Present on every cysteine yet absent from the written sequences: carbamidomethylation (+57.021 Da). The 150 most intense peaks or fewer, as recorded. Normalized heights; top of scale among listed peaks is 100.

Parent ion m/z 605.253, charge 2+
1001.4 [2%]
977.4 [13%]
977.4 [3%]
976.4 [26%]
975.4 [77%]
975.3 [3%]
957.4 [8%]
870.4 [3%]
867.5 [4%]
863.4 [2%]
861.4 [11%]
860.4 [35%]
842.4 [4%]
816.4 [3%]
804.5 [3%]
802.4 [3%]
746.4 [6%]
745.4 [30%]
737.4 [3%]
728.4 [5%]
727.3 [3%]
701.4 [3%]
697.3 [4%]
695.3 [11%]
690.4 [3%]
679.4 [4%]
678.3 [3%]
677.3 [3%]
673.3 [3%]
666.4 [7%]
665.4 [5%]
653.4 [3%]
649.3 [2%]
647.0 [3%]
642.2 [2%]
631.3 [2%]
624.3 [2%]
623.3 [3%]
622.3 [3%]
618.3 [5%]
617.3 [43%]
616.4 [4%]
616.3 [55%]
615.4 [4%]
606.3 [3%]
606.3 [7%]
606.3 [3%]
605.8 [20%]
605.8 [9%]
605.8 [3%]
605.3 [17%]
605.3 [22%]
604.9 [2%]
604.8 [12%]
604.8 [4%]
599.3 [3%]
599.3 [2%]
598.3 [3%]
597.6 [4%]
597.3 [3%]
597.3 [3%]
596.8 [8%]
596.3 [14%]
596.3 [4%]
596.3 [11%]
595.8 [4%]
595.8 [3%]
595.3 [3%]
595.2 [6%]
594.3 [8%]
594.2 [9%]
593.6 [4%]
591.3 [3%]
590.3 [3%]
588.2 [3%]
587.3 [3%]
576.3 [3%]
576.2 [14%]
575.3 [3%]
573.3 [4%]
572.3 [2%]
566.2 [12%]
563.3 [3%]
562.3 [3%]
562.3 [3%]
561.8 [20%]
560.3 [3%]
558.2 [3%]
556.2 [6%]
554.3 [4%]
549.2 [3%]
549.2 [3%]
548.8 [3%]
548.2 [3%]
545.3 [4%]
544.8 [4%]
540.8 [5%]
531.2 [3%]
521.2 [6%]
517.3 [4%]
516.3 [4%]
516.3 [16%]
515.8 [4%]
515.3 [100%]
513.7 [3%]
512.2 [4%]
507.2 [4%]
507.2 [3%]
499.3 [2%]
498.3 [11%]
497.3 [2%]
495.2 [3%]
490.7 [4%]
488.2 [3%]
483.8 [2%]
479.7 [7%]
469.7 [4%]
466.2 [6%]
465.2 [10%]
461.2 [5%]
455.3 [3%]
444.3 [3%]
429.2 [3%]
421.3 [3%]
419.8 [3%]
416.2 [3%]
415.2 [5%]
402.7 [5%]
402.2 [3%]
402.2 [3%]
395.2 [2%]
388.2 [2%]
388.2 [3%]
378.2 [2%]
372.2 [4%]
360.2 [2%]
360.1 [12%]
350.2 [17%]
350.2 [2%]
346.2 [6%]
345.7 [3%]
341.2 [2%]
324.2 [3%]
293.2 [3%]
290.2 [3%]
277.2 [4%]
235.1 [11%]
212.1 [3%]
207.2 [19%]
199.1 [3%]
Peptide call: FSDSEENEPR
How sure: strong
Modifications: none
Monoisotopic mass: 1208.4946 Da
Share of listed intensity explained: 34%
Protein: Bud site selection protein 22 (BUD22, Q04347)
Protein positions: 340-349
Precursor neutral mass: 1208.491 Da
Residues whose order the peaks leave open: F1-S2, S4-E5, N7-R10
Ions assigned: 515.3 y4; 975.4 y8; 860.4 y7; 976.4 y8 iso1; 207.2 a2; 350.2 b3; 596.3 precursor-H2O++; 566.2 b5; 498.3 y4-NH3; 235.1 b2; 861.4 y7 iso1; 695.3 b6; 957.4 y8-H2O; 842.4 y7-H2O; 548.2 b5-H2O; 677.3 b6-H2O; 499.3 y4-NH3 iso1

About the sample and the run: Origin (species): Saccharomyces cerevisiae. Sample details: strain: BY4741; material: isolated vacuoles; genotype: vps35 deletion; time: stationary phase. Protease: trypsin. Fragment m/z values are accurate only to about 0.5.